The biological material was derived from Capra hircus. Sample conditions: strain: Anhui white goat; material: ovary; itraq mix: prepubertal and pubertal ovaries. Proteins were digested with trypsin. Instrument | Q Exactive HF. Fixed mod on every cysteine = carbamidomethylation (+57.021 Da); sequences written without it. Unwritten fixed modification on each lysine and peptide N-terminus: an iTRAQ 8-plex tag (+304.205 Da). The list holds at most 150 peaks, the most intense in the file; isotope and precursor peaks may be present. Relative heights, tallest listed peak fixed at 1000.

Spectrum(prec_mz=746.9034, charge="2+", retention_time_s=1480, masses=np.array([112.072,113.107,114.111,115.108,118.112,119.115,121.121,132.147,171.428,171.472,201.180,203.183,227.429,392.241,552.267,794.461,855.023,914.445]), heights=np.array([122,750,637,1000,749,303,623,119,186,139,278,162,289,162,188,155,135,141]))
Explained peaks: 794.46 = y4+, 392.24 = b1+ +S, 552.27 = b2+ +C, 914.45 = b5+ +FSQ, 113.11 = reporter ion, 114.11 = reporter ion, 115.11 = reporter ion, 118.11 = reporter ion, 119.12 = reporter ion, 121.12 = reporter ion
Proposed peptides:
1. SCFSQQK	very likely, 95%
PTMs: only the fixed ones; Formula: C50[13C]14H105N17[15N]2O19S; Monoisotopic mass: 1491.7965 Da; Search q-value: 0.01; Protein: Dystrobrevin alpha (DTNA, A0A452EIE1); Observed mass: 1491.792 Da; Order not shown by the fragments: S4-Q5, Q6-K7